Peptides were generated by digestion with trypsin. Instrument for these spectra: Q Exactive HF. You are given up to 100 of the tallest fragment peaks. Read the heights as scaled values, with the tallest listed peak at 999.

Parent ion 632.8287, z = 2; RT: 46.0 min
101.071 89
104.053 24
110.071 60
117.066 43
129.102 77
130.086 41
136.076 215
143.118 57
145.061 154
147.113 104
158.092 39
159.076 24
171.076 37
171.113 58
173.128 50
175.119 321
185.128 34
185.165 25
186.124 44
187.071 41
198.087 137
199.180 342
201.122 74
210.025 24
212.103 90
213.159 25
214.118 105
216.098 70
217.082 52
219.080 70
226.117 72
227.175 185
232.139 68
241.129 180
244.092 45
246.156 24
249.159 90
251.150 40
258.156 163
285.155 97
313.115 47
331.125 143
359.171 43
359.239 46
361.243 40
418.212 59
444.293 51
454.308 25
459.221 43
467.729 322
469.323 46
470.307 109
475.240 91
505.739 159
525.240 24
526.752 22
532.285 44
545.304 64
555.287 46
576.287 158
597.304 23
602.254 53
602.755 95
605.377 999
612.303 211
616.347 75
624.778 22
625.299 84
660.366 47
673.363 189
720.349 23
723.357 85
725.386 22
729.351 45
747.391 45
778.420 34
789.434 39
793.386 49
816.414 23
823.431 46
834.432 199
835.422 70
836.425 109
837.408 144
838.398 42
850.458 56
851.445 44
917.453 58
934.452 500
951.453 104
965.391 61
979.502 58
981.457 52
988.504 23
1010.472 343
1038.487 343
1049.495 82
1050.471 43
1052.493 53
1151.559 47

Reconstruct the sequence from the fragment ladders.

Precursor m/z 632.8287, charge 2+, neutral mass 1263.643 Da.

The y series goes from the C-terminus, and its starting value is water plus a proton (19.018):
y1 175.119: +156.101 = R
y2 246.156: +71.037 = A
y3 359.239: +113.083 = L/I
y? 545.304: +186.065 = a gap that may be W, or A + D, or E + G (this step gives no order)
y? 616.347: +71.043 = A
y? 673.363: +57.016 = G
y? 836.425: +163.062 = Y
y? 951.453: +115.028 = D
y? 1038.487: +87.034 = S
y? 1151.559: +113.072 = L/I
The last y ion falls 113.09 short of MH+, which corresponds to L/I

b fragments, read from the N-terminus, starting with one proton (1.007):
b2 227.175: +226.168 = maybe L/I + L/I
b? 720.349: +493.174 = a stretch of undetermined residues

Reading, N- to C-terminus: LLSDYGA<gap 186.065>LAR (unresolved stretches are given as masses). L is written for L/I.

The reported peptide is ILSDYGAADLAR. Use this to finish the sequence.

186.065 = AD (calculated 186.064)
Total: 1263.646 Da calculated, 1263.643 Da from the precursor.

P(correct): 0.99
What each peak is: 175.119 (y1), 246.156 (y2), 359.239 (y3), 545.304 (y5), 616.347 (y6), 673.363 (y7), 836.425 (y8), 951.453 (y9), 1038.487 (y10), 1151.559 (y11), 576.287 (y11^2+), 227.175 (b2), 720.349 (b7), 158.092 (y1-NH3), 199.180 (a2), 136.076 (Y immonium)